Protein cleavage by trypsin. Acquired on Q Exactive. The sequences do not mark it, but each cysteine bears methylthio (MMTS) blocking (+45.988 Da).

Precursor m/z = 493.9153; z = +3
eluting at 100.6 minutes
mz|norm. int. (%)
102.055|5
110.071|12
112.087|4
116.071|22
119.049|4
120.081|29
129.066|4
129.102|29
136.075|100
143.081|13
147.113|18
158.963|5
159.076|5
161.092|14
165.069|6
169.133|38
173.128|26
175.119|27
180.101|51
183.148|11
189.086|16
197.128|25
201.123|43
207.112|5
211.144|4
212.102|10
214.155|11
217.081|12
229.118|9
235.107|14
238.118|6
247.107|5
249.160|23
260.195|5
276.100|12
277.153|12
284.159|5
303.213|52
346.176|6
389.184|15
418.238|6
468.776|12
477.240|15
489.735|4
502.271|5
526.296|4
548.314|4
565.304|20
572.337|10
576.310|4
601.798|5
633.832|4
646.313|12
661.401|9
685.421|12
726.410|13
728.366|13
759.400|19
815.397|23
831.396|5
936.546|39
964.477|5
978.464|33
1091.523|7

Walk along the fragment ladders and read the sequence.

Precursor m/z = 493.9153, charge = 3+, neutral mass = 1478.724 Da.

y ladder from the C-terminus, baseline water + proton = 19.018:
y1 175.119: +156.101 = R
y2 303.213: +128.094 = K
y3 418.238: +115.025 = D
y4 565.304: +147.066 = F
y5 728.366: +163.062 = Y
y6 815.397: +87.031 = S
y7 978.464: +163.067 = Y
The whole peptide (MH+) lies 501.27 above the last y ion, matching a stretch that the mass alone does not identify

b series, read from the N-terminus, beginning at a proton (1.007):
b? 389.184: +388.177 = a stretch that the mass alone does not identify
b? 502.271: +113.087 = L/I

Reading, N- to C-terminus: {388.177}LYSYFDKR (unresolved stretches are given as masses). Mass does not tell L from I, so L stands for either.

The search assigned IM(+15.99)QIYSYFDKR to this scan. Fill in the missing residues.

IM(+15.99)Q accounts for the 388.177 gap (calc. 388.178).
The whole peptide comes to 1478.723 Da, against 1478.724 measured.

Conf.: 0.99
Annotation: y1 = 175.12, y2 = 303.21, y3 = 418.24, y4 = 565.30, y5 = 728.37, y6 = 815.40, y7 = 978.46, y7 2+ = 489.74, b3 = 389.18, b4 = 502.27, y9-NH3 2+ = 601.80, b2-CH4SO = 197.13, imm(R-NH3) = 112.09, imm(F) = 120.08, imm(Y) = 136.08